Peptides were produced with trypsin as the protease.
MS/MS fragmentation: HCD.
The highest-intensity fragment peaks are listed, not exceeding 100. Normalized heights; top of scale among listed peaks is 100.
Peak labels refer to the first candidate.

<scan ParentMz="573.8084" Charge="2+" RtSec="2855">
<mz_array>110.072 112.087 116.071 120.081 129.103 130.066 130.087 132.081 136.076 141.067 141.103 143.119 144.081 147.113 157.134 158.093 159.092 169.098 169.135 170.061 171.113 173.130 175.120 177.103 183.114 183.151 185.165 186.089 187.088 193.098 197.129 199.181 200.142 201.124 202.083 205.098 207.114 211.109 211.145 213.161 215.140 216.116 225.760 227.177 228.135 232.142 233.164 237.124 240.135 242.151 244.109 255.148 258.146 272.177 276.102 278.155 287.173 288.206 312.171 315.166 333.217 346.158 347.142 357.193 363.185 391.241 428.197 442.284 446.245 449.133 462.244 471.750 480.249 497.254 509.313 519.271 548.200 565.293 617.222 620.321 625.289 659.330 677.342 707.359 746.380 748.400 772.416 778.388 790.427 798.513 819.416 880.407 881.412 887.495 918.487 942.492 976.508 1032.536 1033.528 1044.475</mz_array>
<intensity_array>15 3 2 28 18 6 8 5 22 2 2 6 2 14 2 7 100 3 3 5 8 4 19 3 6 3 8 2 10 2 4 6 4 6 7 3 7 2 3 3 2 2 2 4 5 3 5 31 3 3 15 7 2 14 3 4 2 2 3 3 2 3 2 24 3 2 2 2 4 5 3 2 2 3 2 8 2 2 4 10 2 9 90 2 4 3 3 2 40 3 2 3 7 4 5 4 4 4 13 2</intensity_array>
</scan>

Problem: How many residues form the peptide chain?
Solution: Length: 11 residues.

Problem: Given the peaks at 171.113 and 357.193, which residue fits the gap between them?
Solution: It works out to 186.080, which fits tryptophan (W) (residue mass 186.079).

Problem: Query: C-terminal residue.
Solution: R, arginine.

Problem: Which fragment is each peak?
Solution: {"112.087": "imm R-17", "143.119": "a2", "158.093": "y1-17", "159.092": "imm W", "171.113": "b2", "175.120": "y1", "216.116": "internal-GW-28", "232.142": "y2", "240.135": "internal-TGV-18", "244.109": "internal-GW", "258.146": "internal-TGV", "315.166": "internal-GTGV", "346.158": "y3-17", "357.193": "b3", "363.185": "y3", "480.249": "y9-17(2+)", "519.271": "y5", "565.293": "parent-17(2+)", "620.321": "y6", "659.330": "y7-18", "677.342": "y7", "772.416": "y8-18", "790.427": "y8", "976.508": "y9", "1033.528": "y10"}

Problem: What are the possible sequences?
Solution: LGWIGTGVMGR
P(correct): 99%

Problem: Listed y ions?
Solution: y1, y2, y3, y5, y6, y7, y8, y9 and y10.

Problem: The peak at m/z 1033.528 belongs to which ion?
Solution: At m/z 1033.528 the ion is y10, which denotes the last 10 residues (GWIGTGVMGR), charge 1+.

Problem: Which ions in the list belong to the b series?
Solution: b2 and b3.

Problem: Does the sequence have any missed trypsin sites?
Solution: None.